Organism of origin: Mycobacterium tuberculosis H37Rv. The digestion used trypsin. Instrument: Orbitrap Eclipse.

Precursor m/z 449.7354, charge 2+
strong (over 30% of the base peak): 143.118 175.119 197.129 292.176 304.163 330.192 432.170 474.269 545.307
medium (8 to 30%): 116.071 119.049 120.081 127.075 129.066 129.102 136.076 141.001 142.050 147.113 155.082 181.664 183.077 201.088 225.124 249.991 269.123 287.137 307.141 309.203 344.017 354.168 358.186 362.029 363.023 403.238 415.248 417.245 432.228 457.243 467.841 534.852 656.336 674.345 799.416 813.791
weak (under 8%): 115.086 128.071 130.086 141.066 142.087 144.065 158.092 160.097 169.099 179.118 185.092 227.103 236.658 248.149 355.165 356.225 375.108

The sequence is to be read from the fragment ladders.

For the precursor at m/z 449.7354 in charge state 2+, the neutral mass is 897.456 Da.

The y ladder begins at 19.018 (water plus a proton) and is read from the C-terminus:
y1 175.119: +156.101 = R
y2 304.163: +129.044 = E
y3 417.245: +113.082 = L/I
y4 474.269: +57.024 = G
y5 545.307: +71.038 = A
y6 674.345: +129.038 = E
The last y ion falls 224.12 short of MH+, which corresponds to residues not identified by this step

b ions: N-terminus first, starting mass one proton (1.007):
b? 225.124: +224.117 = residues not identified by this step
b? 354.168: +129.044 = E

That gives {224.117}EAGLER; these steps do not settle the rest. Each L may be isoleucine.

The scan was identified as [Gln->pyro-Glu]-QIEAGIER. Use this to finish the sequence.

224.117: [Gln->pyro-Glu]-QI, 224.116 by calculation
Peptide mass: 897.456 Da (calculated).

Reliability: 99%
Identified fragments: y1 at 175.119, y2 at 304.163, y3 at 417.245, y4 at 474.269, y5 at 545.307, y6 at 674.345, b2 at 225.124, b3 at 354.168, y1-NH3 at 158.092, y2-NH3 at 287.137, y4-NH3 at 457.243, y6-H2O at 656.336, a2 at 197.129, int(AG) at 129.066, int(EA-H2O) at 183.077, int(EA) at 201.088